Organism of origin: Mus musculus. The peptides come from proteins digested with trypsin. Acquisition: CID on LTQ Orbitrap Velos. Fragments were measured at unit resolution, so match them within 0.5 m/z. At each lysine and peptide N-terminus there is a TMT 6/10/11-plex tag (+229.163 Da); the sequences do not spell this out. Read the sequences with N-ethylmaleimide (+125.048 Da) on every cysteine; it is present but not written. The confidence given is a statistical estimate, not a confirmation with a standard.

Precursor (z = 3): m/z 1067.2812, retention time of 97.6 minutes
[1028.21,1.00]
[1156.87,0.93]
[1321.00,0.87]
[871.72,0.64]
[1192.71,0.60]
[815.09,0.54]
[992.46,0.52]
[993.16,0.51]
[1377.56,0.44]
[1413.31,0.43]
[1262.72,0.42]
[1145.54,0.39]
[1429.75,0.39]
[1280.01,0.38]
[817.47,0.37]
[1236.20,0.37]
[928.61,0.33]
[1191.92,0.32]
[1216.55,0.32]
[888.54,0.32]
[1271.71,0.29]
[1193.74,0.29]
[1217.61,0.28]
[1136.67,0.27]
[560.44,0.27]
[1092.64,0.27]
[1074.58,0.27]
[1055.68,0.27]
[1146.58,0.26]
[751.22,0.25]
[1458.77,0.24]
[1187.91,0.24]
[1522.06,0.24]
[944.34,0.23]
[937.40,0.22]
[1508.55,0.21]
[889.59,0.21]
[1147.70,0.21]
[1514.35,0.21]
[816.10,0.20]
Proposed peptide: ILASEAEKAEQINQAAGEASAVLAK, 0.99
Chemical formula: C131[13C]12H242N33[15N]3O45
Mass error: +4.7 ppm
Intensity explained: 61%
Cleavages seen: 12 of 24
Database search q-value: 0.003
Protein: Stomatin-like protein 2, mitochondrial (Stoml2, Q99JB2)
Observed mass: 3198.822 Da
Order not fixed by the main ion series: L2-E10, G17-E18, S20-V22, A24-K25
Ion assignments: 560.44 (y3), 817.47 (y6), 888.54 (y7), 1074.58 (y9), 1145.54 (y10), 1216.55 (y11), 1458.77 (y13), 1429.75 (y24 2+), 751.22 (b10 2+), 815.09 (b11 2+), 871.72 (b12 2+), 928.61 (b13 2+), 992.46 (b14 2+), 1028.21 (b15 2+), 1156.87 (b18 2+), 1191.92 (b19 2+), 1321.00 (b22 2+), 1377.56 (b23 2+), 889.59 (y7 13C), 1146.58 (y10 13C), 1217.61 (y11 13C)